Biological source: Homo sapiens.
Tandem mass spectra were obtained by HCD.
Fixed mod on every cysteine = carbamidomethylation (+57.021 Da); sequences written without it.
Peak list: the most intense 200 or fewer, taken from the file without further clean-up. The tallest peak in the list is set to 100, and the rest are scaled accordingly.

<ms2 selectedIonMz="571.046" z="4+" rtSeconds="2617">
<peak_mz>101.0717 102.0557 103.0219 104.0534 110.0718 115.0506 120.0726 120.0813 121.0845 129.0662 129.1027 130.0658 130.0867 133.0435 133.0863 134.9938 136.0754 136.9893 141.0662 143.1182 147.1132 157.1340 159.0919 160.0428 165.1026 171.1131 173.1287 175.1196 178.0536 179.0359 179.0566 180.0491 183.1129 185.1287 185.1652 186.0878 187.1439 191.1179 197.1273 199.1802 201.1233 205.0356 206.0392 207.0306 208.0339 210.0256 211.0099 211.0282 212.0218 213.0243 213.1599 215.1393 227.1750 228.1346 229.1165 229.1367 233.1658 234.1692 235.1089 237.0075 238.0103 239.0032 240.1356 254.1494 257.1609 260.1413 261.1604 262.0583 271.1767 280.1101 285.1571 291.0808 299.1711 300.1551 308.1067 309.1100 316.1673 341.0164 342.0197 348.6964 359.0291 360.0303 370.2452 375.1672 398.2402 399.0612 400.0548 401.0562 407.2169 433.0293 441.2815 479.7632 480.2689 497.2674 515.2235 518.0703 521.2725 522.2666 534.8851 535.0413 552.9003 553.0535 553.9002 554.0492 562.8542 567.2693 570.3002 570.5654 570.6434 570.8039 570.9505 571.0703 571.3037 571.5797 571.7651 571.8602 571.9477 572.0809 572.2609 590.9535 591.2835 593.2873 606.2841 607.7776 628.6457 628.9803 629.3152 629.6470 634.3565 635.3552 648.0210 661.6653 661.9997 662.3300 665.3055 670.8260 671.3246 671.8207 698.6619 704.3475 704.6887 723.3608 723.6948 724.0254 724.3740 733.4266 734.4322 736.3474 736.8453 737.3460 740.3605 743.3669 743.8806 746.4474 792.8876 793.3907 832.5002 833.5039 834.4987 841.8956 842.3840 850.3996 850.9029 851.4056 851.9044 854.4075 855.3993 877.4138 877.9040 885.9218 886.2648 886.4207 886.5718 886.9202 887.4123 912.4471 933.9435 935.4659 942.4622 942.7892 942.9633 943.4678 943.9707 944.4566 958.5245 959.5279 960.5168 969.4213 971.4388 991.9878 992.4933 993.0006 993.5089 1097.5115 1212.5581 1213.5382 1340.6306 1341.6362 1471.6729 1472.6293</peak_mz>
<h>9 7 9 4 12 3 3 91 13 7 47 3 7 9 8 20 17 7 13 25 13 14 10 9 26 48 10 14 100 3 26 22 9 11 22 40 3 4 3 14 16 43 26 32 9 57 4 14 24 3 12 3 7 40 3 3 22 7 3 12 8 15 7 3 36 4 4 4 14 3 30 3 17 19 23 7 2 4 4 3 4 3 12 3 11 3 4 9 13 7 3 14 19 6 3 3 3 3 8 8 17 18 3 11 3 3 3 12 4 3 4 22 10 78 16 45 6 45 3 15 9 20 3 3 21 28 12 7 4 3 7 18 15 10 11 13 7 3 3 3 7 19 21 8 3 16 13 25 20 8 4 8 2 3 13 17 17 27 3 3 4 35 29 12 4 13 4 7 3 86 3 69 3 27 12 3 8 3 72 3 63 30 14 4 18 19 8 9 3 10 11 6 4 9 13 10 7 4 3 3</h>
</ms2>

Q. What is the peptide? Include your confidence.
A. LGGAVLADIMKDKDNFWMTR [high]

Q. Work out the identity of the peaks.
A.
- imm M, 104.05
- imm F, 120.08
- imm F isotope, 121.08
- a2, 143.12
- imm W, 159.09
- b2, 171.11
- y1, 175.12
- int. GGA, 186.09
- b3, 228.13
- b3 isotope, 229.14
- a4, 271.18
- int. GGAV, 285.16
- b4, 299.17
- int. LAD, 300.16
- a5, 370.25
- int. MKD, 375.17
- b5, 398.24
- y13+++, 567.27
- y14+++, 590.95
- y14+++ isotope, 591.28
- y4, 593.29
- y15+++, 628.65
- y15+++ isotope, 628.98
- y15+++ 2nd isotope, 629.32
- y15+++ 3rd isotope, 629.65
- y16+++, 661.67
- y16+++ isotope, 662.00
- y16+++ 2nd isotope, 662.33
- y10++, 670.83
- y10++ isotope, 671.32
- y10++ 2nd isotope, 671.82
- y18+++, 704.35
- y19+++, 723.36
- y19+++ isotope, 723.69
- y19+++ 2nd isotope, 724.03
- y11++, 736.35
- y11++ isotope, 736.85
- y11++ 2nd isotope, 737.35
- y5, 740.36
- y12++, 792.89
- y12++ isotope, 793.39
- y13-NH3++, 841.90
- y13++, 850.40
- y13++ isotope, 850.90
- y13++ 2nd isotope, 851.41
- y13++ 3rd isotope, 851.90
- y6, 854.41
- y14-NH3++, 877.41
- y14++, 885.92
- y14++ isotope, 886.42
- y14++ 2nd isotope, 886.92
- y15-NH3++, 933.94
- y15++, 942.46
- y15++ isotope, 942.96
- y15++ 2nd isotope, 943.47
- y15++ 3rd isotope, 943.97
- y7, 969.42
- y16++, 991.99
- y16++ isotope, 992.49
- y16++ 2nd isotope, 993.00
- y16++ 3rd isotope, 993.51
- y8, 1097.51
- y9, 1212.56
- y10, 1340.63
- y10 isotope, 1341.64
- y11, 1471.67

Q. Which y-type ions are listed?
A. y1, y4, y5, y6, y7, y8, y9, y10, y11, y12, y13, y14, y15, y16, y18 and y19.

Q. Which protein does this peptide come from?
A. Actin-related protein 2 (ACTR2, P61160), residues 356 to 375.

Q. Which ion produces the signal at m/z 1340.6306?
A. The signal at m/z 1340.6306 corresponds to y10, namely the last 10 residues (KDKDNFWMTR), charge 1+.

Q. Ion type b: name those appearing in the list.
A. b2, b3, b4 and b5.